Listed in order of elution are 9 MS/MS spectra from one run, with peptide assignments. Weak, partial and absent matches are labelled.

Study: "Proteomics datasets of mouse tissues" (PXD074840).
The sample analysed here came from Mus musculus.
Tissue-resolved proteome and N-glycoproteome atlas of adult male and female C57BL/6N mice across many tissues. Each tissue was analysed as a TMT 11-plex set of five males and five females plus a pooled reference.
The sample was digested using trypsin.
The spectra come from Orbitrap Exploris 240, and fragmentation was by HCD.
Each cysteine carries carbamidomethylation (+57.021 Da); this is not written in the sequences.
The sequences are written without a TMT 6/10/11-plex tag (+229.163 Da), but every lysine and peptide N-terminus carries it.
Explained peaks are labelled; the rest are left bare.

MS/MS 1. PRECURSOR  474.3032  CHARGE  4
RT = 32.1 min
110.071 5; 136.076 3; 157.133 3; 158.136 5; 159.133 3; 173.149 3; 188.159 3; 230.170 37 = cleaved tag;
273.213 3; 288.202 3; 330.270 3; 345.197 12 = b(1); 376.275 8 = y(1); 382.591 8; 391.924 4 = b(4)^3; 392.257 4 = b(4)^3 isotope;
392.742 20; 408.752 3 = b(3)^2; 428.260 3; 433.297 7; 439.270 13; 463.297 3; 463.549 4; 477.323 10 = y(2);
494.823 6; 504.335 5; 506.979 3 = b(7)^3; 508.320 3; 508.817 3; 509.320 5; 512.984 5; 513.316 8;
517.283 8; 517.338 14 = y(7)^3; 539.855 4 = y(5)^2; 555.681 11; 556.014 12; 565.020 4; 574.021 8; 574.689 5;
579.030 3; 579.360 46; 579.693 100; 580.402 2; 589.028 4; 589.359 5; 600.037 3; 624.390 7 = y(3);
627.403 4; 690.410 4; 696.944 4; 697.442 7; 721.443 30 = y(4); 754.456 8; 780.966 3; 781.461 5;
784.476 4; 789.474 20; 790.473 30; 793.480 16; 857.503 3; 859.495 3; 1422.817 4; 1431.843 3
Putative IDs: {"DNKKPFTK": "99%"}
Calculated mass: 1893.1859 Da | Matched intensity: 23% | Backbone bonds with an ion: 6 of 7 | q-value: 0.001 | Protein: Short-chain specific acyl-CoA dehydrogenase, mitochondrial (Acads, Q07417)

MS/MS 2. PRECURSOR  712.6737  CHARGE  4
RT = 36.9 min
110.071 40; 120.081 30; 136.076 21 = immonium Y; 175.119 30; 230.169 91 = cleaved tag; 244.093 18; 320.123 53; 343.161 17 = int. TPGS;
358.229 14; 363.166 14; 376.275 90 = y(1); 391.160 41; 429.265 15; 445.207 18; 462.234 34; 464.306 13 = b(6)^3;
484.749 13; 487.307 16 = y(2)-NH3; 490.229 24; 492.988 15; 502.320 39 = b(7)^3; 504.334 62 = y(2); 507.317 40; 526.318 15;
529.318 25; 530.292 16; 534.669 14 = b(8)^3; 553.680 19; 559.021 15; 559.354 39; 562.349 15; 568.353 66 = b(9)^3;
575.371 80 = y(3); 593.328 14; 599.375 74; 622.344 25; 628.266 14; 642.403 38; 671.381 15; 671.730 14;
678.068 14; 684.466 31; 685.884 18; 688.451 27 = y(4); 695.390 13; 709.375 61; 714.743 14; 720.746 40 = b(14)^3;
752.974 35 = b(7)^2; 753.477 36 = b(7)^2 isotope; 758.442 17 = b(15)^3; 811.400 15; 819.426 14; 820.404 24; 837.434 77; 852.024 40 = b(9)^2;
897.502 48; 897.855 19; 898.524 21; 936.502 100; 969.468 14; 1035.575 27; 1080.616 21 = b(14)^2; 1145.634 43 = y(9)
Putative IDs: {"KSPVYKNPTPGSSELAQK": "90%"}
Calculated mass: 2846.6677 Da | Matched intensity: 38% | Backbone bonds with an ion: 8 of 17 | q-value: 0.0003 | Protein: Arylacetamide deacetylase (Aadac, Q99PG0)

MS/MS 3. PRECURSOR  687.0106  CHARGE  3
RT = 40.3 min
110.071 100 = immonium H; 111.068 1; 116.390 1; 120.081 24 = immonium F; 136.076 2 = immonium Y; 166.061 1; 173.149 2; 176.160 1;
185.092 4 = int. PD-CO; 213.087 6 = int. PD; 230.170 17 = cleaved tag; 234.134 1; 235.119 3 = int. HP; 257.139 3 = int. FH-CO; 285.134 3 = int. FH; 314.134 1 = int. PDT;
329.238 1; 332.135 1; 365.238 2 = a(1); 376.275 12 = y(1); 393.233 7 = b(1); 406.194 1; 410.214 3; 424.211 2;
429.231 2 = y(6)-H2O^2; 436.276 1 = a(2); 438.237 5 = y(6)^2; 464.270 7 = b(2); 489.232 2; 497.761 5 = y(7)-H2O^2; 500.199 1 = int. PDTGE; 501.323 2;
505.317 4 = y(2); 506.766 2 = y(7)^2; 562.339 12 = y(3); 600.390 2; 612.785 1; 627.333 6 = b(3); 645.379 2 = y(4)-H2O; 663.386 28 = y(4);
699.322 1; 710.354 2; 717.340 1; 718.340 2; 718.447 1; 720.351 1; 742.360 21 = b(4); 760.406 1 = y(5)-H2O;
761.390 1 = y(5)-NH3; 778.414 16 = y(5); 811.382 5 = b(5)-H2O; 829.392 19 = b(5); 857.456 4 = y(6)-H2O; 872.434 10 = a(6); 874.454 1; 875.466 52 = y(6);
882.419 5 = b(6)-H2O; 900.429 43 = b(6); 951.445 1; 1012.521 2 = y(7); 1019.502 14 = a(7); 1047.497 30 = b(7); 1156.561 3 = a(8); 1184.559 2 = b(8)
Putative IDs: {"YAYDSAFHPDTGEK": "99%"}
Calculated mass: 2058.0100 Da | Matched intensity: 93% | Backbone bonds with an ion: 13 of 13 | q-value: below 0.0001 | Protein: Sideroflexin-1 (Sfxn1, Q99JR1)

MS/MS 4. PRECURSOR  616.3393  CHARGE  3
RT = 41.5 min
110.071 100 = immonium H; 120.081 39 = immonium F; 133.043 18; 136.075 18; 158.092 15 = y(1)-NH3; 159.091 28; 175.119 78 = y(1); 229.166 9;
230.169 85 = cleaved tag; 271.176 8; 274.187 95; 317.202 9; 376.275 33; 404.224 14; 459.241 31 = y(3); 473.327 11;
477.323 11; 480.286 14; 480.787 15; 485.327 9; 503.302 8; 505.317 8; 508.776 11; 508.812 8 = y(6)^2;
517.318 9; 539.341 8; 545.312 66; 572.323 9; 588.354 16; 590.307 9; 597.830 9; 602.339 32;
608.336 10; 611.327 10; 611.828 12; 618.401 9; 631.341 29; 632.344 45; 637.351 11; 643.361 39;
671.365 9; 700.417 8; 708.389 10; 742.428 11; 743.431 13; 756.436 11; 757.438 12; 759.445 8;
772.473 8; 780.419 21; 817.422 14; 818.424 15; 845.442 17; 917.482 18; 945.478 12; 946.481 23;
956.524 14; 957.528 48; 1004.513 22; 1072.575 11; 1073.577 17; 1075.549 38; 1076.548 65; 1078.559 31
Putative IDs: {"LDEEDKLSHFR": "85%"}
Calculated mass: 1845.9991 Da | Matched intensity: 24% | Backbone bonds with an ion: 3 of 10 | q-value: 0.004 | Protein: Kynureninase (Kynu, Q9CXF0)

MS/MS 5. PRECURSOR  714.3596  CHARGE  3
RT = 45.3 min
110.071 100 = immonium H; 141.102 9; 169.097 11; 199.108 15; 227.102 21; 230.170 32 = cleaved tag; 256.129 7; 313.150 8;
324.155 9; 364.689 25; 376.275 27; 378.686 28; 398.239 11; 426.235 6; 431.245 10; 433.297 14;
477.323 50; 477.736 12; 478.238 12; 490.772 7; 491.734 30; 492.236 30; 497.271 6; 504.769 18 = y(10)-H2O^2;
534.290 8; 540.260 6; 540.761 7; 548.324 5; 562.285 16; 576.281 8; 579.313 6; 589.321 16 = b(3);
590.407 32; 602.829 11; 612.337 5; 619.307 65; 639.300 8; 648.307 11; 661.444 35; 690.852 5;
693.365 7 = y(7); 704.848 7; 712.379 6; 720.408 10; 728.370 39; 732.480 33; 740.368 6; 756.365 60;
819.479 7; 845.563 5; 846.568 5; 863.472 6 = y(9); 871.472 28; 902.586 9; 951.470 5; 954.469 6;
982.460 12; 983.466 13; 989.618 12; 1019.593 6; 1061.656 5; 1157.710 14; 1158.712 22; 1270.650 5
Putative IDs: {"MVEHSQSSYGLGFVASGR": "60%"}
Probably mixed in: SNMGHPEPASGLAALTK [z=3] - 376.28 -> y(1) | 431.25 -> b(2) | 477.32 -> y(2) | 562.29 -> b(3) | 590.41 -> y(3) | 619.31 -> b(4) | 661.44 -> y(4) | 732.48 -> y(5) | 756.37 -> b(5) | 845.56 -> y(6) | 902.59 -> y(7) | 982.46 -> b(7) | 989.62 -> y(8) | 1157.71 -> y(10)

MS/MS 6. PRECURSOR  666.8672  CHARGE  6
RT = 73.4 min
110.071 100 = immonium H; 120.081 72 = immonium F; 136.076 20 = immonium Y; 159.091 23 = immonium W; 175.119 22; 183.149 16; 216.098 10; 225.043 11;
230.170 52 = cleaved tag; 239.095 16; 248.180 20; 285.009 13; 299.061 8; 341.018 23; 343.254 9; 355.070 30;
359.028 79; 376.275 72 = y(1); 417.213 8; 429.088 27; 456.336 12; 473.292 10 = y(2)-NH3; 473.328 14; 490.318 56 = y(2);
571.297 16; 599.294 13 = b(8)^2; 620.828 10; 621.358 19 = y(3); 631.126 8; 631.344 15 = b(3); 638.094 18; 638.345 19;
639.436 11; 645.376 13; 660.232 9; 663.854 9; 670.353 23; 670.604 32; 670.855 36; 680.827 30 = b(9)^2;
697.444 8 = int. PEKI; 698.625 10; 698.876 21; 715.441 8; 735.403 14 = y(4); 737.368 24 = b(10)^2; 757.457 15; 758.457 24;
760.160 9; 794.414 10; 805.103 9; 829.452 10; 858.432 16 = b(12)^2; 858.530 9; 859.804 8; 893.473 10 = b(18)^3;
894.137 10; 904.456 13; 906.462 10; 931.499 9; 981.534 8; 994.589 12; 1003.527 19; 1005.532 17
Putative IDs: {"TNWHATEQYIIEPEKIHELFPLLNMNK": "90%"}
Calculated mass: 3995.1588 Da | Matched intensity: 42% | Backbone bonds with an ion: 10 of 26 | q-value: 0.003 | Protein: Dimethylglycine dehydrogenase, mitochondrial (Dmgdh, Q9DBT9)

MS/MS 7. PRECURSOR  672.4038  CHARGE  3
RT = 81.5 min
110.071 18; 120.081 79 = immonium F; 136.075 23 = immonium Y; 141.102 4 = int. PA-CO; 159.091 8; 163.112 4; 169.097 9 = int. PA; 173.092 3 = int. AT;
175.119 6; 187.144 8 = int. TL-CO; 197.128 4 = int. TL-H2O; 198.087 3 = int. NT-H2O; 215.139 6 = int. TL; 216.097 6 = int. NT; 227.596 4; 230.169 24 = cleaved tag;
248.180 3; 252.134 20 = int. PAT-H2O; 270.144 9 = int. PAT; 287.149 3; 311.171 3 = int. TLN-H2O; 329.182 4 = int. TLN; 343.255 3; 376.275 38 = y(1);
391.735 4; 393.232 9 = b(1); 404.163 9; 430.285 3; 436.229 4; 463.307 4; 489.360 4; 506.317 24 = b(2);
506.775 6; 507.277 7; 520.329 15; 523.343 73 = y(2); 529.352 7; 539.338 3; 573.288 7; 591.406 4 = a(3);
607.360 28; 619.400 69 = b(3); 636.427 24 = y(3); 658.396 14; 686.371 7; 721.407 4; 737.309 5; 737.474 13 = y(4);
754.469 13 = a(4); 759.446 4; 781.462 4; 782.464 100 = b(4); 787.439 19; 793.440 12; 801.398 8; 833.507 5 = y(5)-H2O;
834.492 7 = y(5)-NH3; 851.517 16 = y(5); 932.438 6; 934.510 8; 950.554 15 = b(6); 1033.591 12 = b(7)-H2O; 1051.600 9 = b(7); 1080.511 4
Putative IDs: {"YLLYPATLNTLFK": "99%"}
Calculated mass: 2014.1909 Da | Matched intensity: 72% | Backbone bonds with an ion: 11 of 12 | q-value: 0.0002 | Protein: 24-hydroxycholesterol 7-alpha-hydroxylase (Cyp39a1, Q9JKJ9)

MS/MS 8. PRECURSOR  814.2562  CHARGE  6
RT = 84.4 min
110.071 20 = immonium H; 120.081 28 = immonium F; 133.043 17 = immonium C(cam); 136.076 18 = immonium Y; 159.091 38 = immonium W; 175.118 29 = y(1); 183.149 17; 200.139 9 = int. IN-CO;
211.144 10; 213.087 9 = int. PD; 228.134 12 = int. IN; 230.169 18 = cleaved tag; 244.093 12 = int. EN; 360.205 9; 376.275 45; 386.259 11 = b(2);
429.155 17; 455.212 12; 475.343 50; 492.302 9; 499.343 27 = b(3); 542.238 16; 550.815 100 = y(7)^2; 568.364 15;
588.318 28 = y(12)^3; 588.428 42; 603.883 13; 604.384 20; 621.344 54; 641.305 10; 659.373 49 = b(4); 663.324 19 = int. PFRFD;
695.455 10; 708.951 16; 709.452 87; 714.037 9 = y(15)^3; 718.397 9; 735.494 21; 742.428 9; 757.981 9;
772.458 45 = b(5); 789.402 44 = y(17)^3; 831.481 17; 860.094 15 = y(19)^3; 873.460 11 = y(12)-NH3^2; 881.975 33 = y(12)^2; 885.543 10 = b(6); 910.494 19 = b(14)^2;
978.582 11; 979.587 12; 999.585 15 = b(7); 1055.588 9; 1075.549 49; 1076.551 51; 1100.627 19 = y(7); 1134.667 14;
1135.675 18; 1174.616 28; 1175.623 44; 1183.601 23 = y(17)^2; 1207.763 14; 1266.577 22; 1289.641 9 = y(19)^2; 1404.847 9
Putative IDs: {"GVICIINIFATHHNPTVWPDPEVYDPFRFDPENIKDR": "90%"}
Calculated mass: 4879.4950 Da | Matched intensity: 47% | Backbone bonds with an ion: 13 of 36 | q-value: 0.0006 | Protein: Cytochrome P450 CYP4F15 (Cyp4f15, Q99N18)

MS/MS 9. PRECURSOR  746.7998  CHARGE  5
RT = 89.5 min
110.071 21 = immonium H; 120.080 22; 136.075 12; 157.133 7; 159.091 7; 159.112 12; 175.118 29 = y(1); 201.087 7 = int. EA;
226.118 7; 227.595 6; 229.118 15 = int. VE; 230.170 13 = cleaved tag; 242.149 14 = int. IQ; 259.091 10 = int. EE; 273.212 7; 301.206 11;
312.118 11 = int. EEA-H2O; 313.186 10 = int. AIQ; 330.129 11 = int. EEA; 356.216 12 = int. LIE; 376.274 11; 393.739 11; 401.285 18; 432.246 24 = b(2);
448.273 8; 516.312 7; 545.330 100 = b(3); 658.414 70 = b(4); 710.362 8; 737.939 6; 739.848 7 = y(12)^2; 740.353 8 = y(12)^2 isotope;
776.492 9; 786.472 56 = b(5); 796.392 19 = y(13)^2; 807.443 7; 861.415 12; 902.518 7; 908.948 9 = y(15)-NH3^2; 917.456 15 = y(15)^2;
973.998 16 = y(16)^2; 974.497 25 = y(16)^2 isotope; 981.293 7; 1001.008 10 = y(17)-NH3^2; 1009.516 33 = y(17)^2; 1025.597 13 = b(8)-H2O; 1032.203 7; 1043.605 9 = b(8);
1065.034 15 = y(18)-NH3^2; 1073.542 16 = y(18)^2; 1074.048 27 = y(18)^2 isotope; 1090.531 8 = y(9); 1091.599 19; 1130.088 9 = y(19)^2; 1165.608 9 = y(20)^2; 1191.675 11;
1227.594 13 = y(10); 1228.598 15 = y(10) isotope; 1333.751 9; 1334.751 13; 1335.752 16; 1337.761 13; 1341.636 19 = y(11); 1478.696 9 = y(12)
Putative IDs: {"MALIQLGSVEEAIQALIELHNHDLGENHHLR": "99%"}
Calculated mass: 3728.9624 Da | Matched intensity: 71% | Backbone bonds with an ion: 17 of 30 | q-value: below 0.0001 | Protein: Polypyrimidine tract-binding protein 3 (Ptbp3, Q8BHD7)